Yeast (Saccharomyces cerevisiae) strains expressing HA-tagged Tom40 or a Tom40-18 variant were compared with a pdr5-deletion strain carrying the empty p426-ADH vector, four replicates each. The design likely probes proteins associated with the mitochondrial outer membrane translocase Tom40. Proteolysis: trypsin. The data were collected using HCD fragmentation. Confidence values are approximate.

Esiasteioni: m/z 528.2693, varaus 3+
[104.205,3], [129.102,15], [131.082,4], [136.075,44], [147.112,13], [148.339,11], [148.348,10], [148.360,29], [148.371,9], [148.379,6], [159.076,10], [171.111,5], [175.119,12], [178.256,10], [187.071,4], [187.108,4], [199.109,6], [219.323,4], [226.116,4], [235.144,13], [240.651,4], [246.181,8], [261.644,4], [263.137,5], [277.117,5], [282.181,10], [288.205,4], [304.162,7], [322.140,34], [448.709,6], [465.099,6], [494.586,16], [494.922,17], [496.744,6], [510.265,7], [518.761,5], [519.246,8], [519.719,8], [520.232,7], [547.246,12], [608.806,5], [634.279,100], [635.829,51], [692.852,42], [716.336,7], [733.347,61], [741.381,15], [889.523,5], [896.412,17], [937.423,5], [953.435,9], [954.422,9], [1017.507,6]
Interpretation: TPNPRPQSSNISER
Reliability: probable, 90%
Next best: -
Formula: C64H107N23O24
Precursor error: +0.1 ppm
Share of listed intensity explained: 24%
Bonds covered: 6 of 13
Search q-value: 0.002
Peak annotations:
[104.205,3] (?), [129.102,15] (?), [131.082,4] (?), [136.075,44] (?), [147.112,13] (?), [148.339,11] (?), [148.348,10] (?), [148.360,29] (?), [148.371,9] (?), [148.379,6] (?), [159.076,10] (?), [171.111,5] (a2), [175.119,12] (y1), [178.256,10] (?), [187.071,4] (?), [187.108,4] (?), [199.109,6] (b2), [219.323,4] (?), [226.116,4] (?), [235.144,13] (?), [240.651,4] (?), [246.181,8] (?), [261.644,4] (?), [263.137,5] (?), [277.117,5] (?), [282.181,10] (?), [288.205,4] (?), [304.162,7] (y2), [322.140,34] (?), [448.709,6] (?), [465.099,6] (?), [494.586,16] (y13^3+), [494.922,17] (y13^3+ 13C), [496.744,6] (?), [510.265,7] (?), [518.761,5] (?), [519.246,8] (?), [519.719,8] (?), [520.232,7] (?), [547.246,12] (?), [608.806,5] (?), [634.279,100] (?), [635.829,51] (y11^2+), [692.852,42] (y12^2+), [716.336,7] (?), [733.347,61] (?), [741.381,15] (y13^2+), [889.523,5] (?), [896.412,17] (?), [937.423,5] (?), [953.435,9] (?), [954.422,9] (?), [1017.507,6] (y9)
Another precursor seems to contribute: TGYVSNEER (2+), giving 159.076 [b2] | 322.140 [b3] | 547.246 [y4] | 634.279 [y5] | 733.347 [y6] | 896.412 [y7] | 953.435 [y8]